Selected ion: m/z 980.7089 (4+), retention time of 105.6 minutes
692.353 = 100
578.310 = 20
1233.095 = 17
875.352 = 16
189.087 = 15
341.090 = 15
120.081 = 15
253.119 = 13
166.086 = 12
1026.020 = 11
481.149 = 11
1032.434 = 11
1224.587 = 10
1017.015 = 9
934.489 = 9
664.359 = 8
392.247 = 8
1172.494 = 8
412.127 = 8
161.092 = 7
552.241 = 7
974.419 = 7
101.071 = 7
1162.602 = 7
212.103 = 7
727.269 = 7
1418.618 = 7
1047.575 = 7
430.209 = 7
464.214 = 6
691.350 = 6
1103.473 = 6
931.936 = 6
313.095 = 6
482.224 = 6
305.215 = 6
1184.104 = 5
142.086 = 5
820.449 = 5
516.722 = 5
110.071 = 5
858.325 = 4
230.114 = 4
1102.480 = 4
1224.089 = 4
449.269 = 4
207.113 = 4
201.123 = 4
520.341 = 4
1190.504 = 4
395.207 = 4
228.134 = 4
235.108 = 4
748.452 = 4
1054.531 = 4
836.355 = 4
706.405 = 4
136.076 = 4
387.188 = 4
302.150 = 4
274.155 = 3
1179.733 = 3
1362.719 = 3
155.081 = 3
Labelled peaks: 166.086 (y1), 253.119 (y2), 482.224 (y4), 392.247 (b1), 449.269 (b2), 578.310 (b3), 692.353 (b4), 1032.434 (b6), 1103.473 (b7), 1190.504 (b8), 1418.618 (b10), 1026.020 (b13(2+)), 1054.531 (b14(2+)), 1233.095 (b17(2+)), 235.108 (y2-H2O), 464.214 (y4-H2O), 1172.494 (b8-H2O), 1017.015 (b13-H2O(2+)), 1224.089 (b17-H2O(2+)), 1224.587 (b17-NH3(2+)), 664.359 (a4), 155.081 (int(PG)), 161.092 (int(TS-CO)), 189.087 (int(TS)), 201.123 (int(SI)), 212.103 (int(NP)), 228.134 (int(VQ)), 230.114 (int(QT)), 302.150 (int(PGF)), 313.095 (int(PY(ph)-CO)), 341.090 (int(PY(ph))), 387.188 (int(ASID)), 412.127 (int(PY(ph)A)), 430.209 (int(PGFQ)), 520.341 (int(SK(tmtpro))), 706.405 (int(SK(tmtpro)GE)), 727.269 (int(PY(ph)ASID)), 748.452 (int(DISK(tmtpro))), 101.071 (Imm-Q), 120.081 (Imm-F), 136.076 (Imm-Y), 305.215 (intact tag)
Call: (tmtpro)-SGENPY(ph)ASIDISK(tmtpro)GENNPGFQNTDDVQTSF (0.90)
Modified residues: a TMTpro tag on the N-terminus, phosphorylation on Y6 and a TMTpro tag on K13; Matched intensity: 76%; Cleavages seen: 14 of 29; Species: Homo sapiens; Observed mass: 3918.806 Da

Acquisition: The sample analysed here came from Homo sapiens. The sample: material: pancreatic cancer cells. The peptides result from digestion with trypsin. Fragmentation was carried out by HCD, with Orbitrap Exploris 480 as the instrument.